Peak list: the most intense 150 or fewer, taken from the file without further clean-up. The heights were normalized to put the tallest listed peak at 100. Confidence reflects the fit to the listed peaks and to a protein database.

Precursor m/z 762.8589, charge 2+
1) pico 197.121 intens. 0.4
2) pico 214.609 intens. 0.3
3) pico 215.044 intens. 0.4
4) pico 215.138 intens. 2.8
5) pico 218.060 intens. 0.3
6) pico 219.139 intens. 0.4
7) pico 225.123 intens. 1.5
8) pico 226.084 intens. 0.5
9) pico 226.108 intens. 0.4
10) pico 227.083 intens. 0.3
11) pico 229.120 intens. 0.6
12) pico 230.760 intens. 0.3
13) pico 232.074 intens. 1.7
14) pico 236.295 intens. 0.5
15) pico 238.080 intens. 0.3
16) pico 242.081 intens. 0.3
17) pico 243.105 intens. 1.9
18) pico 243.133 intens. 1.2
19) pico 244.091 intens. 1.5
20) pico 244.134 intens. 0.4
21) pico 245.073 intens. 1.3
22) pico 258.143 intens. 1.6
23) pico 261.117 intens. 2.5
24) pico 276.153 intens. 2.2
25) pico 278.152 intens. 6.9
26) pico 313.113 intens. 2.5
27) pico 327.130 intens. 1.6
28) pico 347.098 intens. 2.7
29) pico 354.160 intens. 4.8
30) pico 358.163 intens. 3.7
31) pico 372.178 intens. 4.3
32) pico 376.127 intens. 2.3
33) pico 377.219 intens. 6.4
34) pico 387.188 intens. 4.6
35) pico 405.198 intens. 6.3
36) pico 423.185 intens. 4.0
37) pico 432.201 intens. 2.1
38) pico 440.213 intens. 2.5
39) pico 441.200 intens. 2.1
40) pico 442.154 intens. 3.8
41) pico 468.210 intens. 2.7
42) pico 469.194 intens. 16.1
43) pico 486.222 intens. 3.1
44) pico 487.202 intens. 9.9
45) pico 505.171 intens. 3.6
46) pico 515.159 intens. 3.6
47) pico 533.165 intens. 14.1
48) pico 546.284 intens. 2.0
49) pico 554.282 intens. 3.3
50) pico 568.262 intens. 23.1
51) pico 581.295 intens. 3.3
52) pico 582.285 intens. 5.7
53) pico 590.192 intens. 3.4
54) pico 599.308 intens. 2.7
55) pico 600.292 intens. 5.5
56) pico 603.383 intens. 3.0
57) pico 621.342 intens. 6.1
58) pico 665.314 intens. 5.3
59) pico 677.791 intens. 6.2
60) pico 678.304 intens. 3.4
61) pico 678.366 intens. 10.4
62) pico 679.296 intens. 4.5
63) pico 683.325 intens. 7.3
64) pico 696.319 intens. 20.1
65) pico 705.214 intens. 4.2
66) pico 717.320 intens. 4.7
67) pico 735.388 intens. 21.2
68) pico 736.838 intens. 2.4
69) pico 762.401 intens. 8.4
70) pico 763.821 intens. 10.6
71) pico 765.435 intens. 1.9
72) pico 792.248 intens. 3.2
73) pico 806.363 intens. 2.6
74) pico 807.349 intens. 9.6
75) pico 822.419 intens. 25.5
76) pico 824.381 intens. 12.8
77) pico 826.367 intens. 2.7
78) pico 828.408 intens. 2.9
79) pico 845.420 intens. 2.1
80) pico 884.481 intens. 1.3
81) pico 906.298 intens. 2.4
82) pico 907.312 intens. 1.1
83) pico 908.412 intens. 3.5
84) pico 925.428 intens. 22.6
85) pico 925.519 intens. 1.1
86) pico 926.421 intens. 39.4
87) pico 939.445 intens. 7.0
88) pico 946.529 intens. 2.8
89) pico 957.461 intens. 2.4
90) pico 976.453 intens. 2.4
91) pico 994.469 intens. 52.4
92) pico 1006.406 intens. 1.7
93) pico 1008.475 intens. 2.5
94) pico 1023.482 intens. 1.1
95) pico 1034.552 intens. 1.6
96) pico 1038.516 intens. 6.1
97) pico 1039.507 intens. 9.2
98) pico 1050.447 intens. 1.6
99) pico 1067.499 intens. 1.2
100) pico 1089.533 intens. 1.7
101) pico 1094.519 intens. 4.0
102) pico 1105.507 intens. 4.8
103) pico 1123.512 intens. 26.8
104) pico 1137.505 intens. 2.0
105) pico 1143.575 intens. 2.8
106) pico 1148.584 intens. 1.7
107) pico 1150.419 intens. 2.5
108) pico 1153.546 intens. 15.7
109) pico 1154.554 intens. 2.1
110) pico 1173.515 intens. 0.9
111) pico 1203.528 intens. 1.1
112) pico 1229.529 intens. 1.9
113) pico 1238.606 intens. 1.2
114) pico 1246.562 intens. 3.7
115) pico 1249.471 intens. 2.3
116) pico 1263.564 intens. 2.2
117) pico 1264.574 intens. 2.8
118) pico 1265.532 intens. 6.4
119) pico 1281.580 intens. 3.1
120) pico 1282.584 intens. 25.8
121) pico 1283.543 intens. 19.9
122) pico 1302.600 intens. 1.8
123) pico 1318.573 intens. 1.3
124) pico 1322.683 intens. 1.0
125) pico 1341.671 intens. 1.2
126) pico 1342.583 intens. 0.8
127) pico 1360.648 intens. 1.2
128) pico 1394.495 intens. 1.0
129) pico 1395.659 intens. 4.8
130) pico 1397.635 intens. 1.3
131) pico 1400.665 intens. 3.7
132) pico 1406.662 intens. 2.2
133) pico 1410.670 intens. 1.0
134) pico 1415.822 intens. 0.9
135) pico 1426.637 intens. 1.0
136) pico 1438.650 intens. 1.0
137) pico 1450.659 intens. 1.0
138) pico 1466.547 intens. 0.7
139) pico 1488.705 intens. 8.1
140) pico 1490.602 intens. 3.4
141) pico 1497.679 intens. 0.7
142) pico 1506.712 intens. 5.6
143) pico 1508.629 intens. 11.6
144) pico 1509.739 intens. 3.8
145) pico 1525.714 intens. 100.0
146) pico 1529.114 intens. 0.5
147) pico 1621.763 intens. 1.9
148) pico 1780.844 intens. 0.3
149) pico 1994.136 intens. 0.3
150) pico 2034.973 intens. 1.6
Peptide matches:
- EIEN(deam)LTQQYEEK: strong
Elemental formula: C65H101N15O27 | Matched intensity: 30% | Backbone bonds with an ion: 10 of 11 | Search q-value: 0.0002 | Protein's organism: Homo sapiens | Measured neutral mass: 1523.703 Da
Identified fragments: [(1282.584, "y10"), (568.262, "y4"), (925.428, "y7"), (696.319, "y5"), (469.194, "b4-H2O"), (1153.546, "y9"), (824.381, "y6"), (487.202, "b4"), (807.349, "y6-NH3"), (683.325, "b6-H2O"), (939.445, "b8-H2O"), (1265.532, "y10-NH3"), (405.198, "y3"), (1038.516, "y8"), (582.285, "b5-H2O"), (600.292, "b5"), (1395.659, "y11"), (354.160, "b3-H2O"), (387.188, "y3-H2O"), (679.296, "y5-NH3"), (372.178, "b3"), (358.163, "IEN(deam) internal"), (908.412, "y7-NH3"), (678.304, "y5-H2O"), (1264.574, "y10-H2O"), (215.138, "a2"), (806.363, "y6-H2O"), (957.461, "b8"), (276.153, "y2"), (1154.554, "y9 iso1"), (258.143, "y2-H2O"), (225.123, "b2-H2O"), (243.133, "b2"), (244.134, "b2 iso1")]

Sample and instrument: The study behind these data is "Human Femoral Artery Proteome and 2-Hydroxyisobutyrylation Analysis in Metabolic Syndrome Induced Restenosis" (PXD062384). This one is from Homo sapiens. The sample was digested using trypsin. The peptides were measured on timsTOF Pro. Charge deconvolution was applied to those fragments whose charge was readable.